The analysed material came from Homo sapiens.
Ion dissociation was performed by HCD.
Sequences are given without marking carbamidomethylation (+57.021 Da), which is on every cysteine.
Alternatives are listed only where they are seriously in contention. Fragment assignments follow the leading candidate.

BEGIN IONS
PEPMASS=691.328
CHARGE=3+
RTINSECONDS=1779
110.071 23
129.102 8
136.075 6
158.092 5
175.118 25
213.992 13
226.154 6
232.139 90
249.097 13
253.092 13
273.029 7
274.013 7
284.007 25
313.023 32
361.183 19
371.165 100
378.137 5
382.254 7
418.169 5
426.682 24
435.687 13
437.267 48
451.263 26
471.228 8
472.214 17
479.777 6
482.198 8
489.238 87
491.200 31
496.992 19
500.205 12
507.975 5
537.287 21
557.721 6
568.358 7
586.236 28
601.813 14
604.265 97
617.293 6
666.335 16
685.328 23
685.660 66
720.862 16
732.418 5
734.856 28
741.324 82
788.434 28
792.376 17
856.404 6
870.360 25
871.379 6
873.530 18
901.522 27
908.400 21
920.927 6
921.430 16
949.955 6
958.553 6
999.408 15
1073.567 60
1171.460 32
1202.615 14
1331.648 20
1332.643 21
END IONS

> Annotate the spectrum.
y1 175.118
y2 232.139
y3 361.183
y4 489.238
y5 604.265
y6 741.324
y6^2 371.165
y7 870.360
y7^2 435.687
y8 999.408
y8^2 500.205
y9^2 557.721
y10 1171.460
y10^2 586.236
b7 788.434
b8 901.522
b8^2 451.263
b9 958.553
b9^2 479.777
b10 1073.567
b10^2 537.287
b11 1202.615
b11^2 601.813
b12 1331.648
b12^2 666.335
b13^2 734.856
b14^2 792.376
b15^2 856.404
b16^2 920.927
y1-NH3 158.092
y4-H2O 471.228
y4-NH3 472.214
y7-H2O^2 426.682
y8-H2O^2 491.200
a2 226.154
precursor-H2O^3 685.328
precursor-NH3^3 685.660
HD internal 253.092
Imm-H 110.071
Imm-Y 136.075
b12+i 1332.643

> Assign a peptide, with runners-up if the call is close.
(carb)-PLKVSYGIGDEEHDQEGR - 90%

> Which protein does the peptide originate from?
DNA repair nuclease/redox regulator APEX1 (APEX1, P27695), residues 139 to 156.

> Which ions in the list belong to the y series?
y1, y2, y3, y4, y5, y6, y7, y8, y9 and y10.